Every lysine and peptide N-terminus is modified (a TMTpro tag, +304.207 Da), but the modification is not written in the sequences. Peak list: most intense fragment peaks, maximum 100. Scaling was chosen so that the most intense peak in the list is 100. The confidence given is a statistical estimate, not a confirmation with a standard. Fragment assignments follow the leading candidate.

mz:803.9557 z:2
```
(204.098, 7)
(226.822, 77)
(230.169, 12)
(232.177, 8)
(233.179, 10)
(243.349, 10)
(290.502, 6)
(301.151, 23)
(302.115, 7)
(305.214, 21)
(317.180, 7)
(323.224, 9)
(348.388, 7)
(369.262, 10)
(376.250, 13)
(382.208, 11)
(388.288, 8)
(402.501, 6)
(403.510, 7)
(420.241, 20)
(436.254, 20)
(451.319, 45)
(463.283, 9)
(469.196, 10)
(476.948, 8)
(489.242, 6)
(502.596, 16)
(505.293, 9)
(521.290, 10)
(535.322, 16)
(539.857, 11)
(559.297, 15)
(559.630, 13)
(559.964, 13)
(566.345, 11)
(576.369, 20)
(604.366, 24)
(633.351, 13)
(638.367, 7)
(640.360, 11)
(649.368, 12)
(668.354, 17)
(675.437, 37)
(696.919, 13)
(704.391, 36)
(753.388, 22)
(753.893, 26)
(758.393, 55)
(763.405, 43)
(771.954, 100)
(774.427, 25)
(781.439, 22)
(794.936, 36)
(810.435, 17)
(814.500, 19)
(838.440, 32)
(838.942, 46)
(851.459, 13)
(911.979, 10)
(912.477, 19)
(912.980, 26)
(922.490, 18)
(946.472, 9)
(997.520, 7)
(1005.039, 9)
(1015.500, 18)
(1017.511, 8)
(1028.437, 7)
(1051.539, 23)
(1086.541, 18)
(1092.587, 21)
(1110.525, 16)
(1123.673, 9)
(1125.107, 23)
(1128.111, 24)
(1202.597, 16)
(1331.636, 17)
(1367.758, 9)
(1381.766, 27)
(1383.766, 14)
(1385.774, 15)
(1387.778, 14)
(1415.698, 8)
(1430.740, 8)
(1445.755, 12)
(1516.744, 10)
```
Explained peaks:
451.319  y1+ +K
566.345  y2+ +D
420.241  b1+ +D
521.290  b2+ +T
668.354  b3+ +F
781.439  b4+ +L
1092.587  b7-CH4SO+
640.360  a3+
771.954  p-CH4SO++
305.214  cleaved tag
Assignment: DTFLM[+15.9949]IDK, 0.90
Mods: oxidation on M5
Monoisotopic mass: 1605.8933 Da
Precursor error: +2.2 ppm
Intensity explained: 18%
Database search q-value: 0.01

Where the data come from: Protease: trypsin. Instrument used: Orbitrap Fusion Lumos.